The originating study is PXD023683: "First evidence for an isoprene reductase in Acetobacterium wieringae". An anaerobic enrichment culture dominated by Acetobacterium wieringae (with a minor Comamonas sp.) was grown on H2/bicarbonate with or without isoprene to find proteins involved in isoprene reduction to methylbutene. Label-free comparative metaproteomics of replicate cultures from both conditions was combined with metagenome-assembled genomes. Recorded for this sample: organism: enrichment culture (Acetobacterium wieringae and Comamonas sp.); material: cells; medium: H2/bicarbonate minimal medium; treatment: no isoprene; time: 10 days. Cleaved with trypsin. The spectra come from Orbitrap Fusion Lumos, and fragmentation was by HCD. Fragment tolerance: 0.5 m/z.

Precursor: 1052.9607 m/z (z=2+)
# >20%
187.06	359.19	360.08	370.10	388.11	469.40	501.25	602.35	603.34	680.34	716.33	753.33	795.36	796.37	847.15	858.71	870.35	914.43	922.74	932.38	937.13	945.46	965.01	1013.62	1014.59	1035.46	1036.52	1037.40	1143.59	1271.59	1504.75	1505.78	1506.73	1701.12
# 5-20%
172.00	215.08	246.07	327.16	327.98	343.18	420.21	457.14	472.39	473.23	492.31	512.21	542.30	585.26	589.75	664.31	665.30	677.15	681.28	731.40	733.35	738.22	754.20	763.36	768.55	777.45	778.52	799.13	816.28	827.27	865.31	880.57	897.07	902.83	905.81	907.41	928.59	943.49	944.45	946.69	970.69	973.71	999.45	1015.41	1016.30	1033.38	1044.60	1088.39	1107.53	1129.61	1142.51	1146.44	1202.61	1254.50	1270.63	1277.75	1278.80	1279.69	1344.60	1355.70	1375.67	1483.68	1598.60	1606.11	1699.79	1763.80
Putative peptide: TIQTDEM(ox)QEAFDSFEAAR
ID confidence: 0.90
PTMs: oxidation on M7
Molecular formula: C88H133N23O35S
Calculated monoisotopic mass: 2103.9055 Da
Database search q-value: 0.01
Observed mass: 2103.907 Da
Stretches of unproven order: T1-I2, T4-M7, A10-F11, S13-A16, A17-R18
Fragment ions: 1013.62 -> y9, 1014.59 -> y9 isotope, 187.06 -> a2, 680.34 -> y6, 795.36 -> y7, 945.46 -> b8-H2O, 1270.63 -> y11, 542.30 -> b5-NH3, 777.45 -> y7-H2O, 1146.44 -> b10-NH3, 343.18 -> b3, 246.07 -> y2, 215.08 -> b2, 1142.51 -> y10